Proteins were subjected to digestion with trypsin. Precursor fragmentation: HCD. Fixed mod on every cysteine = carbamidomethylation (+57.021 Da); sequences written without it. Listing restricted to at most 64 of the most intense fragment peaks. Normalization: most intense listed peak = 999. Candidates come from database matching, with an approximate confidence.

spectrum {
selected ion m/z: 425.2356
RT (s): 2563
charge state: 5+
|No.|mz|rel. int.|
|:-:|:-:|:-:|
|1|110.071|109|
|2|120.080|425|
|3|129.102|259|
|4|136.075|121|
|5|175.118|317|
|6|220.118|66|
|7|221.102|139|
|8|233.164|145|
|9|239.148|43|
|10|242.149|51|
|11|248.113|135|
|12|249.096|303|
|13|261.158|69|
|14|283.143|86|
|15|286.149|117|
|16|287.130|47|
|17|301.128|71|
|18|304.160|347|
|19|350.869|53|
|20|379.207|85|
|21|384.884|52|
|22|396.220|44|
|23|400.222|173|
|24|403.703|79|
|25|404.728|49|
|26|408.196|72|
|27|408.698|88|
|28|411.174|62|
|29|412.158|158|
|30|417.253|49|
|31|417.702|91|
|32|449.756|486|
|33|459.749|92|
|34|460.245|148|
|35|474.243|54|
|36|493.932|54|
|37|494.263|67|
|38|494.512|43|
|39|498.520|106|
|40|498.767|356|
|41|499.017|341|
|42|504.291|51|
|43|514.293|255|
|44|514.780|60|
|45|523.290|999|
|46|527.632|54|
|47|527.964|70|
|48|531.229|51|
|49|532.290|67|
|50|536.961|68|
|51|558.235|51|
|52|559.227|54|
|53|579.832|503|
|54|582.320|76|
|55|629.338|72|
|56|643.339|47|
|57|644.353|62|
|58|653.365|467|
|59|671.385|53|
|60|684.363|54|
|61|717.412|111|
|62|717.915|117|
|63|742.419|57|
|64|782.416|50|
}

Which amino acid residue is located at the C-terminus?
The residue is arginine (R).

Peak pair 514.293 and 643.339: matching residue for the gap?
The observed gap, 129.046, agrees with the residue mass of glutamate (E), 129.043.

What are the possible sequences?
LQHYFKFLFVREPLER (99%)

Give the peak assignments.
110.071 (imm. H), 120.080 (imm. F), 136.075 (imm. Y), 175.118 (y1), 233.164 (int(FL-CO)), 242.149 (b2), 261.158 (int(FL)), 286.149 (y2-H2O), 287.130 (y2-NH3), 301.128 (int(HY)), 304.160 (y2), 379.207 (b3), 400.222 (y6(2+)), 449.756 (y7(2+)), 474.243 (b7-NH3(2+)), 514.293 (y4), 514.780 (y8-NH3(2+)), 523.290 (y8(2+)), 527.632 (y12(3+)), 527.964 (y12(3+) 13C), 536.961 (b12(3+)), 579.832 (y9(2+)), 643.339 (y5), 653.365 (y10(2+)), 717.412 (y11(2+)), 717.915 (y11(2+) 13C), 782.416 (y6-NH3)

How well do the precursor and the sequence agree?
Theoretical m/z = 425.2377, thus error = -5.1 ppm.

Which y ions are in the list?
y1, y2, y4, y5, y6, y7, y8, y9, y10, y11 and y12.

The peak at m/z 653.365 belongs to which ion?
What appears at m/z 653.365 is y10(2+), namely the last 10 residues (FLFVREPLER), charge 2+.